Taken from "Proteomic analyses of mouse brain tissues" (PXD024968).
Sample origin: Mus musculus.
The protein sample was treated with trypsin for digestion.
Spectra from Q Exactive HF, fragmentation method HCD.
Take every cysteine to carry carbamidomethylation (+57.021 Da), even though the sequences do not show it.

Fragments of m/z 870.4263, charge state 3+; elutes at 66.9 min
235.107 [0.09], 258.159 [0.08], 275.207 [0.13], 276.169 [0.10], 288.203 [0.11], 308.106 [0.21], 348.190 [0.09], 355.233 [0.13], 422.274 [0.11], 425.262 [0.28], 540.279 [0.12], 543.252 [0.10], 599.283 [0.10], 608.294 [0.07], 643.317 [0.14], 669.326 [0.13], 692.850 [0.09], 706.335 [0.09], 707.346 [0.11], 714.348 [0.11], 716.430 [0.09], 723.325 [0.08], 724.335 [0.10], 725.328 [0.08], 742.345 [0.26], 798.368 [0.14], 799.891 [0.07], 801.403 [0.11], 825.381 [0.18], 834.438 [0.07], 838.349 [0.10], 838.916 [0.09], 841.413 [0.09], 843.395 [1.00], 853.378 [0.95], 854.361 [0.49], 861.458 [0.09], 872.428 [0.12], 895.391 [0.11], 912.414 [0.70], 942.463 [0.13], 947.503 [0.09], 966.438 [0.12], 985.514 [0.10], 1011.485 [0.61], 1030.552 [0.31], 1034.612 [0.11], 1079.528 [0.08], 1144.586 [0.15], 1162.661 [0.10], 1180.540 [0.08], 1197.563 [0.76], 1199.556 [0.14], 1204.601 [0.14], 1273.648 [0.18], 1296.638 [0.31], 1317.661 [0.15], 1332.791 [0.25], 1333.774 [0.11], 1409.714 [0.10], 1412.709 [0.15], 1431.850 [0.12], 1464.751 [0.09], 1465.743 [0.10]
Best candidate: GIWHNDN[+0.9840]KSFLVWVNEEDHLR
ID confidence: probable
Mods: deamidation on N7
Molecular formula: C118H169N33O35
Matched intensity: 36%
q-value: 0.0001
Source protein: Creatine kinase M-type (Ckm, P07310)
Observed mass: 2608.257 Da
Fragment assignments:
235.107 [0.09] = none, 258.159 [0.08] = none, 275.207 [0.13] = none, 276.169 [0.10] = none, 288.203 [0.11] = y2, 308.106 [0.21] = none, 348.190 [0.09] = SFL internal, 355.233 [0.13] = none, 422.274 [0.11] = none, 425.262 [0.28] = y3, 540.279 [0.12] = y4, 543.252 [0.10] = none, 599.283 [0.10] = y9^2, 608.294 [0.07] = b5, 643.317 [0.14] = none, 669.326 [0.13] = y5, 692.850 [0.09] = none, 706.335 [0.09] = none, 707.346 [0.11] = none, 714.348 [0.11] = none, 716.430 [0.09] = none, 723.325 [0.08] = b6, 724.335 [0.10] = none, 725.328 [0.08] = none, 742.345 [0.26] = none, 798.368 [0.14] = y6, 799.891 [0.07] = b13^2, 801.403 [0.11] = none, 825.381 [0.18] = none, 834.438 [0.07] = none, 838.349 [0.10] = b7, 838.916 [0.09] = none, 841.413 [0.09] = none, 843.395 [1.00] = none, 853.378 [0.95] = none, 854.361 [0.49] = none, 861.458 [0.09] = none, 872.428 [0.12] = none, 895.391 [0.11] = y7-17, 912.414 [0.70] = y7, 942.463 [0.13] = none, 947.503 [0.09] = none, 966.438 [0.12] = b8, 985.514 [0.10] = none, 1011.485 [0.61] = y8, 1030.552 [0.31] = none, 1034.612 [0.11] = none, 1079.528 [0.08] = none, 1144.586 [0.15] = none, 1162.661 [0.10] = none, 1180.540 [0.08] = y9-17, 1197.563 [0.76] = y9, 1199.556 [0.14] = none, 1204.601 [0.14] = none, 1273.648 [0.18] = none, 1296.638 [0.31] = y10, 1317.661 [0.15] = none, 1332.791 [0.25] = none, 1333.774 [0.11] = none, 1409.714 [0.10] = y11, 1412.709 [0.15] = b12, 1431.850 [0.12] = none, 1464.751 [0.09] = none, 1465.743 [0.10] = none